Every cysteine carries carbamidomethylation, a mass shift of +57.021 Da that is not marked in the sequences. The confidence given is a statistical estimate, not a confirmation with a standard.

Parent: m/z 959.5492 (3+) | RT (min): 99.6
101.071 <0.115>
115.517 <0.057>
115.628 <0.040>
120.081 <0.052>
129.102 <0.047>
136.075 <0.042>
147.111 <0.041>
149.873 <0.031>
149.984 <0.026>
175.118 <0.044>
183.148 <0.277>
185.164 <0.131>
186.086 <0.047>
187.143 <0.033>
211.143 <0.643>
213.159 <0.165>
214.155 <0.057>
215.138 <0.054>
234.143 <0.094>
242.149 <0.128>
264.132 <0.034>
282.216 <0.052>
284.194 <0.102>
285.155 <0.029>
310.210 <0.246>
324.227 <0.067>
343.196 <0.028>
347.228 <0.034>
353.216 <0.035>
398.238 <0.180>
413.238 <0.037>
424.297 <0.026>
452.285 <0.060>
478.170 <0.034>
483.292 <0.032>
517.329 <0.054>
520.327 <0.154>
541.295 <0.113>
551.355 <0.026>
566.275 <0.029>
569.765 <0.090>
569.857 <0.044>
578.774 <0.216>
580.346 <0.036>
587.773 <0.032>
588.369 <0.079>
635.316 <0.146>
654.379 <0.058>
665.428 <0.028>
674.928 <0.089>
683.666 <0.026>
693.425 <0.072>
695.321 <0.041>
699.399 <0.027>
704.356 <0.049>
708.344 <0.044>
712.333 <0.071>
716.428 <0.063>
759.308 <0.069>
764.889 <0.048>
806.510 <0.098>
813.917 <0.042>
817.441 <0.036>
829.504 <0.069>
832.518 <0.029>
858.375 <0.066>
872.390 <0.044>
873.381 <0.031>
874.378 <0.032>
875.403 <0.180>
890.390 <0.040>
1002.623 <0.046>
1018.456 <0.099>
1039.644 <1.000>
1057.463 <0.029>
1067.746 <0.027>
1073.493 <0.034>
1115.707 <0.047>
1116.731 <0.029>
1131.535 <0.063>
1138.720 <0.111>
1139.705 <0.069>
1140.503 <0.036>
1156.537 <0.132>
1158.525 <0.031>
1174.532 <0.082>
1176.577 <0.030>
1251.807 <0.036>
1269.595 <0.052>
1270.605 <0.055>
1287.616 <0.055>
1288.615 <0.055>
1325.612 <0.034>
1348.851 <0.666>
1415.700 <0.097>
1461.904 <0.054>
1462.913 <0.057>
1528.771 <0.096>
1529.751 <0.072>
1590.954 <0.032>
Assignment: LVANPGCYPTTIQLPLVPLLQAGLISK [very high, 99%]
Modifications: only the fixed ones
Elemental formula: C133H222N32O36S
Calculated mass: 2875.6245 Da
Matched intensity: 73%
Residues whose order the peaks leave open: L1-V2, P5-C7, P9-T10, P18-L19, G23-L24
Labelled peaks: immonium Q (101.071), y1-H2O (129.102), immonium Y (136.075), y1 (147.111), internal-LP-CO (183.148), a2 (185.164), internal-AN (186.086), internal-TI-CO (187.143), internal-LP (211.143), b2 (213.159), internal-IQ-CO (214.155), internal-TI (215.138), y2 (234.143), internal-IQ (242.149), b3 (284.194), internal-VAN (285.155), internal-PLV (310.210), internal-LPL (324.227), internal-TIQ (343.196), y3 (347.228), b4 (398.238), internal-PTTI (413.238), internal-IQLP (452.285), internal-PGCY (478.170), y5 (517.329), y10++ (520.327), internal-PTTIQ (541.295), y11++ (569.857), internal-PLLQAG (580.346), y6 (588.369), internal-PTTIQL (654.379), y13++ (674.928), b7-NH3 (695.321), y7-NH3 (699.399), b7 (712.333), y7 (716.428), y8 (829.504), b8-NH3 (858.375), b8 (875.403), y10 (1039.644), b10 (1073.493), y11 (1138.720), b11-H2O (1156.537), b11 (1174.532), y12 (1251.807), b12-NH3 (1270.605), b12 (1287.616), b12 isotope (1288.615), y13 (1348.851), b13 (1415.700), y14 (1461.904), y14 isotope (1462.913), b14 (1528.771)

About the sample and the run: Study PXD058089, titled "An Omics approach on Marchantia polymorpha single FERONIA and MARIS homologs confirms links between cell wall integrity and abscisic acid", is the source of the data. The biological material was derived from Marchantia polymorpha. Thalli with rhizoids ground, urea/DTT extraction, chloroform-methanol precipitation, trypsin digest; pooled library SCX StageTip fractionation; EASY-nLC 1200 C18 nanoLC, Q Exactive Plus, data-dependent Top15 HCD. The sample: run type: fraction series; material: thallus with rhizoids; pooled conditions: Tak-1, Tak-2, Mpfer-1, Mpmri-1; extract: strong cation exchange fractionation; fraction: SCX fraction 8. Enzyme: trypsin. Peptides were fragmented with HCD and the spectra were recorded on Q Exactive Plus.